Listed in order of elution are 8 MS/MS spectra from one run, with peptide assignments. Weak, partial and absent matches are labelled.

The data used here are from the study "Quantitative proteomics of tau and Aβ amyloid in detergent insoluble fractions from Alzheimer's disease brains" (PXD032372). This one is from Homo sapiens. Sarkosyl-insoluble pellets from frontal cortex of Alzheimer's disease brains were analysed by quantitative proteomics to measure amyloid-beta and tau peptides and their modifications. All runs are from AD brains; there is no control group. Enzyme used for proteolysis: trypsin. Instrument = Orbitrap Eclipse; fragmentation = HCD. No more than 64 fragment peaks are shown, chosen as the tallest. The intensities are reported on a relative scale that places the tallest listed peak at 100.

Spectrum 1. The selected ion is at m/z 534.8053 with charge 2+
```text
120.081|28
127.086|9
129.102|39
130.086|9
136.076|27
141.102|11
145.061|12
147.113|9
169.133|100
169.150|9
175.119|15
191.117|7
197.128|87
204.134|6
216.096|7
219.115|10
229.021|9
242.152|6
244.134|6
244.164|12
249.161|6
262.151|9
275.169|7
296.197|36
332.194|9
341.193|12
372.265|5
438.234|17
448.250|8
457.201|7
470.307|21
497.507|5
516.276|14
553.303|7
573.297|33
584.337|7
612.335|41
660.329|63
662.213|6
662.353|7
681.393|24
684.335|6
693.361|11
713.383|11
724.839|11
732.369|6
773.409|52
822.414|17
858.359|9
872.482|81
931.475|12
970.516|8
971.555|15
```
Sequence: PVVLSGPSGAGK
Probability correct: 0.99
Lower-ranked matches: none found
Intensity explained: 58%
From protein: Guanylate kinase (GUK1, Q16774)
Peak identities: 129.102 y1-H2O, 130.086 y1-NH3, 145.061 SG internal, 147.113 y1, 169.133 a2, 197.128 b2, 204.134 y2, 216.096 SGA internal, 275.169 y3, 296.197 b3, 332.194 y4, 516.276 y6, 573.297 y7, 660.329 y8, 773.409 y9, 872.482 y10, 971.555 y11

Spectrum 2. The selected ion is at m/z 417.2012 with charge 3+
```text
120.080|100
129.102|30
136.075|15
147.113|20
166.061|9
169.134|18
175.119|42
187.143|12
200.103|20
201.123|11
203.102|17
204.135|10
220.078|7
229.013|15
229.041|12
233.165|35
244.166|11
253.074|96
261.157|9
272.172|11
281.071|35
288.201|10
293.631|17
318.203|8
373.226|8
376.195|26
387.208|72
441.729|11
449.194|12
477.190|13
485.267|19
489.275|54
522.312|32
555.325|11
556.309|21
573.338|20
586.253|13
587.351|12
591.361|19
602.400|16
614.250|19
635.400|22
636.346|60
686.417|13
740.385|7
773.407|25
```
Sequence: C[Pyro-carbamidomethyl]HPVHFLNSR
Probability correct: 0.75
Lower-ranked matches: something else, probability 0.25
Peak identities: 120.080 imm F, 175.119 y1, 253.074 a2, 281.071 b2, 376.195 y3, 387.208 y6(2+), 449.194 a4, 477.190 b4, 485.267 y8(2+), 489.275 y4, 586.253 a5, 614.250 b5, 636.346 y5, 773.407 y6

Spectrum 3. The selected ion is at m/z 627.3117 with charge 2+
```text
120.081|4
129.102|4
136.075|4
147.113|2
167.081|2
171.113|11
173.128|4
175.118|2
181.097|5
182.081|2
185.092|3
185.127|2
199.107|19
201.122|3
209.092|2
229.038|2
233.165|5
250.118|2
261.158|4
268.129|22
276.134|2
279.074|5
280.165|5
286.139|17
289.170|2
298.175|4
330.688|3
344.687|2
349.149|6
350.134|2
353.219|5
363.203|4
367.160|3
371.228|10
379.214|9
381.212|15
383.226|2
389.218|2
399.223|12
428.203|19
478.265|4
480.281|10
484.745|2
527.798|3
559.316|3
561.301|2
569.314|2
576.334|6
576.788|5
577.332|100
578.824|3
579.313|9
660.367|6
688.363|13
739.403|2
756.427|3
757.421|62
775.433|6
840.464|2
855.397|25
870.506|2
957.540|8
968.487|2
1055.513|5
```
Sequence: PTNYSNPVYAK
Probability correct: 0.98
Lower-ranked matches: none found
Intensity explained: 40%
From protein: Low-density lipoprotein receptor-related protein 1B (LRP1B, Q9NZR2)
Termini: one end was not made by the enzyme
Peak identities: 129.102 y1-H2O, 136.075 imm Y, 147.113 y1, 171.113 a2, 181.097 b2-H2O, 199.107 b2, 201.122 y2-NH3, 289.170 y5(2+), 363.203 y3-H2O, 381.212 y3, 480.281 y4, 577.332 y5, 855.397 b8-H2O, 1055.513 y9

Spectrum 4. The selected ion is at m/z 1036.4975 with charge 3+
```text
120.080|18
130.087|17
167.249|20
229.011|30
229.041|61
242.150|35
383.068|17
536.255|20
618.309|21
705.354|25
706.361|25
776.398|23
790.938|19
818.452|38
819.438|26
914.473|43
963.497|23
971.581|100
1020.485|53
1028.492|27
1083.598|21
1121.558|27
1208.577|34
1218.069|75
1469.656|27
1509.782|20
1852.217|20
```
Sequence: AFSSSVVHVPGVNDIQSSSSTGQNMSQISR via the M+1 peak
Probability correct: 0.55
Lower-ranked matches: something else, probability 0.45
Peak identities: 120.080 imm F, 914.473 b9, 1020.485 y9, 1121.558 y10, 1208.577 y11, 1469.656 y14, 1509.782 b15

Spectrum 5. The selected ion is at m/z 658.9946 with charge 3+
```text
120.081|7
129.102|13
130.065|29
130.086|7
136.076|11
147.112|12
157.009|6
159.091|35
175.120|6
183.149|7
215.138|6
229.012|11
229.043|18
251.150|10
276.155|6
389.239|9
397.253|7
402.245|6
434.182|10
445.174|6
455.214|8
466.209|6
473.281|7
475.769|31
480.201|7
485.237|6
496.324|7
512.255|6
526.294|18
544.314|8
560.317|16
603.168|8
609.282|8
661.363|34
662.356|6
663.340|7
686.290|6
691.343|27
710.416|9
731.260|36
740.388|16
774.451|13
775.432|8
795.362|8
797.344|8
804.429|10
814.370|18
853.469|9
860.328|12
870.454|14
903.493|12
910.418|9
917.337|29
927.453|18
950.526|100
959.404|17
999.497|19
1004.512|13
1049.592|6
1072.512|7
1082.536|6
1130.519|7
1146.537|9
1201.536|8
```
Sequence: C[Carbamidomethyl]LHNYN[Deamidated]GVLEITSALNR
Probability correct: 0.85
Lower-ranked matches: C[Carbamidomethyl]LHN[Deamidated]YNGVLEITSALNR, probability 0.10
Intensity explained: 18%
From protein: Ras-specific guanine nucleotide-releasing factor 2 (RASGRF2, O14827)
Peak identities under the best match: 136.076 imm Y, 175.120 y1, 402.245 y3, 473.281 y4, 480.201 b8(2+), 560.317 y5, 661.363 y6, 774.451 y7, 860.328 b7, 903.493 y8, 959.404 b8, 1201.536 b10

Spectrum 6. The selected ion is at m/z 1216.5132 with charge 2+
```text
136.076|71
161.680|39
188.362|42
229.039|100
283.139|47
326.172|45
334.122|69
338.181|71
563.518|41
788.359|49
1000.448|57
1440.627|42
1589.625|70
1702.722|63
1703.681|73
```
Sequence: WM[Oxidation]APEVIAC[Carbamidomethyl]DENPDATYDYR
Probability correct: 0.70
Lower-ranked matches: W[Oxidation]MAPEVIAC[Carbamidomethyl]DENPDATYDYR, probability 0.20
Peak identities under the best match: 136.076 imm Y, 326.172 PEV internal, 334.122 b2, 338.181 y2, 788.359 y6, 1000.448 y8, 1589.625 y13, 1702.722 y14

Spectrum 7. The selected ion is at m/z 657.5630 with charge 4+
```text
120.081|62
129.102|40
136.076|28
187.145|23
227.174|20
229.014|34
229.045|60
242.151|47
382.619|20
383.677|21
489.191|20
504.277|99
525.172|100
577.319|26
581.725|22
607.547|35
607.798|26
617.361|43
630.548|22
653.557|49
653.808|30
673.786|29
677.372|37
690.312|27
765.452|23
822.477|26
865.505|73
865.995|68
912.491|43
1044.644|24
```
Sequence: SNHEEEVADLLAQIQASHITVER and a calcium ion in place of two protons (+37.947 Da), position not fixed by the fragments
Probability correct: 0.40
Lower-ranked matches: something else, probability 0.60
Peak identities: 382.619 b6(2+), 504.277 y4, 525.172 b9(2+), 577.319 y10(2+), 581.725 b10(2+), 617.361 y5, 673.786 b12(2+), 912.491 y8

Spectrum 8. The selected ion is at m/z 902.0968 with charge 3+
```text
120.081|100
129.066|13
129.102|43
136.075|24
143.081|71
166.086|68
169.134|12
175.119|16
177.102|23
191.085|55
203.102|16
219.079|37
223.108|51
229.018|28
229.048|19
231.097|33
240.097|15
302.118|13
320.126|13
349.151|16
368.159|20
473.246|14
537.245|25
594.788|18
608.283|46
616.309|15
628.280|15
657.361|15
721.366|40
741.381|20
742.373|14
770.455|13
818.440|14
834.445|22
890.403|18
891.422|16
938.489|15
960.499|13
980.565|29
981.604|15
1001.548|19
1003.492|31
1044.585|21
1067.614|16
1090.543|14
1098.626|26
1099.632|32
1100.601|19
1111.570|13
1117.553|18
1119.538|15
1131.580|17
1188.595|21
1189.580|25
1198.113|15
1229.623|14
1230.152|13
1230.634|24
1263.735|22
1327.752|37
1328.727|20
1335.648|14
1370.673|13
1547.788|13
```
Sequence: KLSDQC[Carbamidomethyl]TGLQGFLVFHSFGGGTGSGF
Probability correct: 0.90
Lower-ranked matches: none found
Intensity explained: 24%
From protein: Tubulin alpha-4A chain (TUBA4A, P68366)
Termini: one end was not made by the enzyme
Peak identities: 120.081 imm F, 166.086 y1, 223.108 y2, 349.151 y4-H2O, 594.788 b11(2+), 890.403 b8, 1003.492 b9, 1090.543 b20(2+), 1189.580 b23-NH3(2+), 1335.648 b12, 1547.788 b14